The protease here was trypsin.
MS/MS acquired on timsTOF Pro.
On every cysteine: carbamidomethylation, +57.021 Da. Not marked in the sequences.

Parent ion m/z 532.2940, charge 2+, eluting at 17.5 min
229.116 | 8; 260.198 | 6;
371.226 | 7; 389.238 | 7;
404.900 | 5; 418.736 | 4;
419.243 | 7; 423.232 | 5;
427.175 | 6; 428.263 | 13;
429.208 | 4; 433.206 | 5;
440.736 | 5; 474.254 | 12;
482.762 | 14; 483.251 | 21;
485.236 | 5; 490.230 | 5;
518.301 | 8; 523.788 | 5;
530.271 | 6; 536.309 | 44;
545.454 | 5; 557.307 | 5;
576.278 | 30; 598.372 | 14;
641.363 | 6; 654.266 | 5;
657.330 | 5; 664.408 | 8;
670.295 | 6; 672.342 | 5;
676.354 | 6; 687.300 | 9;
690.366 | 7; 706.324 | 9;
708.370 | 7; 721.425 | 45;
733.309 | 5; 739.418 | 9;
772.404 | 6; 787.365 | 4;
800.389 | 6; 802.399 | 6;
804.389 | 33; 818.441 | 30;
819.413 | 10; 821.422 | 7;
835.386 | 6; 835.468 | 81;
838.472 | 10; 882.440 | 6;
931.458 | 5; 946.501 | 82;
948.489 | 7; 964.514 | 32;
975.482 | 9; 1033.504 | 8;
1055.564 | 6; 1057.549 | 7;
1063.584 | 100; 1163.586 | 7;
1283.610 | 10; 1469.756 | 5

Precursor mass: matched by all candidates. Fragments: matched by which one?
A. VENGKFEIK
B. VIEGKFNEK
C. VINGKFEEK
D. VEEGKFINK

A, which is VENGKFEIK.

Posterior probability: 0.99
Ions assigned:
- p, 1063.584
- y8-H2O, 946.501
- y7, 835.468
- y6, 721.425
- y4, 536.309
- b7, 804.389
- y8, 964.514
- y7-NH3, 818.441
- y8++, 482.762
- y8-NH3++, 474.254
- y4-H2O, 518.301
- b2, 229.116
- y5, 664.408
- y3-H2O, 371.226
- y3, 389.238
- y2, 260.198
- b6-H2O, 657.330
- p-NH3++, 523.788
- b7-NH3, 787.365
- int. ENGK, 429.208